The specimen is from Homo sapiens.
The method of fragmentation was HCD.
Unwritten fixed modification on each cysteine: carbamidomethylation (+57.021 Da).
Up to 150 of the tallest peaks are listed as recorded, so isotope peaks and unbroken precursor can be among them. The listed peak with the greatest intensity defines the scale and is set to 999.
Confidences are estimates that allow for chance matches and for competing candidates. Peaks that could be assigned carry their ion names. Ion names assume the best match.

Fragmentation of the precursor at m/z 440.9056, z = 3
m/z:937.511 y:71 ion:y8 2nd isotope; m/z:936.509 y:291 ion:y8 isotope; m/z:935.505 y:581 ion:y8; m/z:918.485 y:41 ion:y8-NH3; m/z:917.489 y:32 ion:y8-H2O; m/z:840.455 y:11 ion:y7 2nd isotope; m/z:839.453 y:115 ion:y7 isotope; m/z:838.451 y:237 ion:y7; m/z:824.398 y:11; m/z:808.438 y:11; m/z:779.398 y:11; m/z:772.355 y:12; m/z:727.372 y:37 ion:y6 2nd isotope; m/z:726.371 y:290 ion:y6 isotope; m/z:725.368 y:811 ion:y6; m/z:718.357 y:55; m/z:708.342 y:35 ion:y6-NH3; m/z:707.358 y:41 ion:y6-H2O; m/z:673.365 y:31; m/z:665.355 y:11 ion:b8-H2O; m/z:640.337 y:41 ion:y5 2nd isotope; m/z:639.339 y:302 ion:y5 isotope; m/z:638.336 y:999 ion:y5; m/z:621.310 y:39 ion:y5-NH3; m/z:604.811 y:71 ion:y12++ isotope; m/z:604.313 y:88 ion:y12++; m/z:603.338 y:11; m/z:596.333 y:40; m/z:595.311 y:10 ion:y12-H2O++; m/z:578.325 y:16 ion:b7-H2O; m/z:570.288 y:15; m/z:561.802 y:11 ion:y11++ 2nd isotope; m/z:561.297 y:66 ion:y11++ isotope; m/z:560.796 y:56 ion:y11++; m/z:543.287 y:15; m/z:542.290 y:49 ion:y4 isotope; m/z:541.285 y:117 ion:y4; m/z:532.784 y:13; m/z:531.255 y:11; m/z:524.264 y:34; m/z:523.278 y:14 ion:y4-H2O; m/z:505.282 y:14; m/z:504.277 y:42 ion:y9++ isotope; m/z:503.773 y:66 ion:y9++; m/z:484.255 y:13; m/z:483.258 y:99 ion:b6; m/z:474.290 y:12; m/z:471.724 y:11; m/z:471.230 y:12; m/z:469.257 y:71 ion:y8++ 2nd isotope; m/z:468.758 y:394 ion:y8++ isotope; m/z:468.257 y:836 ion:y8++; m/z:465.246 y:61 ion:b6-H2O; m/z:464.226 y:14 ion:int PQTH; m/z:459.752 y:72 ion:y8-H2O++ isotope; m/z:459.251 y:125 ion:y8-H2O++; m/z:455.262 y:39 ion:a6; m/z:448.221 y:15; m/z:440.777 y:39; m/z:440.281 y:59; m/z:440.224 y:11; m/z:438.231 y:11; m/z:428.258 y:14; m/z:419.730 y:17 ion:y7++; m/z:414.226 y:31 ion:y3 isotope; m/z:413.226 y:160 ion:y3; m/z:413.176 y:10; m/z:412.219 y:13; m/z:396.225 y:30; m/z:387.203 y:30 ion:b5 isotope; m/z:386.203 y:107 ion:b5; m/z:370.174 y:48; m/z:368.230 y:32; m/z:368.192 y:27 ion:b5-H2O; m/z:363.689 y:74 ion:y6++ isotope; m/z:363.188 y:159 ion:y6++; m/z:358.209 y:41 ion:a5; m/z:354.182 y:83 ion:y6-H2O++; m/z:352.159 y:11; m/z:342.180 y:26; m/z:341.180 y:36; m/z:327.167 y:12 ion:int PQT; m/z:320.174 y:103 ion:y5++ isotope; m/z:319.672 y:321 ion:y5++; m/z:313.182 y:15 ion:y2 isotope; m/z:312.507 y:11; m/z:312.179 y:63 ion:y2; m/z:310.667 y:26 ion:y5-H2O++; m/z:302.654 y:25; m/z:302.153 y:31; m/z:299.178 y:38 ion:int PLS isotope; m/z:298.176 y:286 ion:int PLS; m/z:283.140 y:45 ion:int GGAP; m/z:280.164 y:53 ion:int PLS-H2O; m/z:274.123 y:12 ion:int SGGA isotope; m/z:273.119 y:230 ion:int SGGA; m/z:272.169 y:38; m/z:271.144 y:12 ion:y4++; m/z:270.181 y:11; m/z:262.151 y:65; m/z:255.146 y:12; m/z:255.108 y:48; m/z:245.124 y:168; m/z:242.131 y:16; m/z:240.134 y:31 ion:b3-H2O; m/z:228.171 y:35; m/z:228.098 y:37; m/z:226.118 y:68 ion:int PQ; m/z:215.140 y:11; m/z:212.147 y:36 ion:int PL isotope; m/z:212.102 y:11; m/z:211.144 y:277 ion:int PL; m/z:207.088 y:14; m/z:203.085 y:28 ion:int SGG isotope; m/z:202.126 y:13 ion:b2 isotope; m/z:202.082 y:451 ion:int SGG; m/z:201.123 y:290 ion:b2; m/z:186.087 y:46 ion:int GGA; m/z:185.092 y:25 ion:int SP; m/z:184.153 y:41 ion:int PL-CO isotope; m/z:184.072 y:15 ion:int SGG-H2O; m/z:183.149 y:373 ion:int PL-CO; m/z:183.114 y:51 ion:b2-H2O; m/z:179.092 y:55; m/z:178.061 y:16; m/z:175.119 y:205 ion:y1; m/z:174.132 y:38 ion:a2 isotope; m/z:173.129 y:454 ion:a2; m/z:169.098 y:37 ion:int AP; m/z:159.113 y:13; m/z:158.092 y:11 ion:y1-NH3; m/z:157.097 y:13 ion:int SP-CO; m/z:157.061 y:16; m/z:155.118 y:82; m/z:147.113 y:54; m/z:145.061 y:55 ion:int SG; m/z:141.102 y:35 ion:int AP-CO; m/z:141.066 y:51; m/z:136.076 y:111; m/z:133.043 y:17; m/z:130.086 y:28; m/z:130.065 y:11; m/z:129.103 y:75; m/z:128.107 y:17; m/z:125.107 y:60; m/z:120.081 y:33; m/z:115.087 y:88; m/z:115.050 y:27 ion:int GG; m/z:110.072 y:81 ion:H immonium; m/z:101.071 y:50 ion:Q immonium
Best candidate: LSGGAPLSPQTHR
P(correct): 0.99
Modifications: none
Chemical formula: C56H93N19O18
Theoretical neutral mass: 1319.6946 Da
Mass error: +0.3 ppm
Share of listed intensity explained: 85%
Cleavages seen: 11 of 12
Residues the ladder does not order: none